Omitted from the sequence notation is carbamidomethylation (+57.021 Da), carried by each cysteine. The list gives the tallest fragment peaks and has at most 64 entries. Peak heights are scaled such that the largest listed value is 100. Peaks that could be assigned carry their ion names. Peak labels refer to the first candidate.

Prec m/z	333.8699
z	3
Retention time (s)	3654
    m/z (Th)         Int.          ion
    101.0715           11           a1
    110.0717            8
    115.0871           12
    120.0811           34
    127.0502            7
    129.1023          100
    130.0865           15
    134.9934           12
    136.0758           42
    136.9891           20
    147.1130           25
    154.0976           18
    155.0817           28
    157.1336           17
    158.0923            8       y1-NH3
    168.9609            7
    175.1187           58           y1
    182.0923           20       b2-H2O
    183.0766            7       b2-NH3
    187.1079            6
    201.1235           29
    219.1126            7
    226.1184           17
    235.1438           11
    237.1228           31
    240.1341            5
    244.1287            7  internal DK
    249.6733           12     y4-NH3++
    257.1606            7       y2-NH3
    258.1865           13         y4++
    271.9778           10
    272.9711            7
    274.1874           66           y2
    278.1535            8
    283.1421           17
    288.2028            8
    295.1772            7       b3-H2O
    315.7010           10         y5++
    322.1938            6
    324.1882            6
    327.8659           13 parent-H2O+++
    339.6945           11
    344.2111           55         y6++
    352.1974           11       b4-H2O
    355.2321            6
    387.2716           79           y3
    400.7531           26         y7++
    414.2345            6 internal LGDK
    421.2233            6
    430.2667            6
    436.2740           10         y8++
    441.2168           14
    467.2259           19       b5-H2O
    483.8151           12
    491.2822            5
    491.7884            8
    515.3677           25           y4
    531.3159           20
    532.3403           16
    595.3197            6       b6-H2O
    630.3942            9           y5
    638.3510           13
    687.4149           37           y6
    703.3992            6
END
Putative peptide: QALGDKIVR
Confidence: high
Elemental formula: C43H78N14O13
Backbone bonds with an ion: 8 of 8
Species: Homo sapiens
Order not shown by the fragments: none

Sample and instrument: The sample under study is from Homo sapiens. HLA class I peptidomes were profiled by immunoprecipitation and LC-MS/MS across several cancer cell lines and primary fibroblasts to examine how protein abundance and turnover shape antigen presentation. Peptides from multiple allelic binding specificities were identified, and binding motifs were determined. Experimental condition: strain: HCC1937; material: cells; extract: HLA class I bound peptides (immunoprecipitation); method: Q Exactive. The data were collected using HCD fragmentation.